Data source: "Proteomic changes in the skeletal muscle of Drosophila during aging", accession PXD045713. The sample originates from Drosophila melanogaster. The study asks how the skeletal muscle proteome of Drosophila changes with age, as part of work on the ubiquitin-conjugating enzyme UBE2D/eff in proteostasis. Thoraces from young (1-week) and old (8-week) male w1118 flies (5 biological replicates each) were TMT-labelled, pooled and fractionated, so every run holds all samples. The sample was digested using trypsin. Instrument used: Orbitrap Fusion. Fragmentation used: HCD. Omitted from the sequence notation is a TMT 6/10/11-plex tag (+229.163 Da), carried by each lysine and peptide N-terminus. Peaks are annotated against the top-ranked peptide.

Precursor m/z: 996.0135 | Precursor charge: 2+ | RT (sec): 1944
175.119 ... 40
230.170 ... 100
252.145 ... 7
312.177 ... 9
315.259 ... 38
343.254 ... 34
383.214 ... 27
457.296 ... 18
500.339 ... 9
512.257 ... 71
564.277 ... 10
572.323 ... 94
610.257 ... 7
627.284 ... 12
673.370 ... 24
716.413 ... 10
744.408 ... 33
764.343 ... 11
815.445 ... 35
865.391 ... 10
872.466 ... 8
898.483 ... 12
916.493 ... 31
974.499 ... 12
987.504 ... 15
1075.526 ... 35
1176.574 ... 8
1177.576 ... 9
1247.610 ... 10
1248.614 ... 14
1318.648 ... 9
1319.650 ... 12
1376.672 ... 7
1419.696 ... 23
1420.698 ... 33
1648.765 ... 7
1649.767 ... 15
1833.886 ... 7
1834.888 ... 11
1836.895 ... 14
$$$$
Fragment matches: [(175.119, "y1 +R"), (312.177, "y2 +H"), (383.214, "y3 +A"), (512.257, "y4 +E"), (627.284, "y5 +D"), (764.343, "y6 +H"), (865.391, "y7 +T"), (1075.526, "y9 +PL"), (1176.574, "y10 +T"), (1247.610, "y11 +A"), (1318.648, "y12 +A"), (1419.696, "y13 +T"), (1648.765, "y15 +ND"), (343.254, "b1 +I"), (457.296, "b2 +N"), (572.323, "b3 +D"), (673.370, "b4 +T"), (744.408, "b5 +A"), (815.445, "b6 +A"), (916.493, "b7 +T"), (610.257, "y5-NH3"), (898.483, "b7-H2O"), (315.259, "a1"), (716.413, "a5"), (987.504, "p-NH3++"), (564.277, "PLTHD internal"), (230.170, "whole tag"), (1177.576, "y10 iso1"), (1248.614, "y11 iso1"), (1319.650, "y12 iso1"), (1420.698, "y13 iso1")]
Best match: INDTAATPLTHDEAHR (prob. 0.99)
Calculated monoisotopic mass: 1990.0071 Da | Precursor mass error: +2.7 ppm | Cleavages seen: 14 of 15 | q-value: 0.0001 | Protein match: Z band alternatively spliced PDZ-motif protein 67, isoform G (Zasp67, Q9VT49) | Observed mass: 1990.012 Da | Stretches of unproven order: P8-L9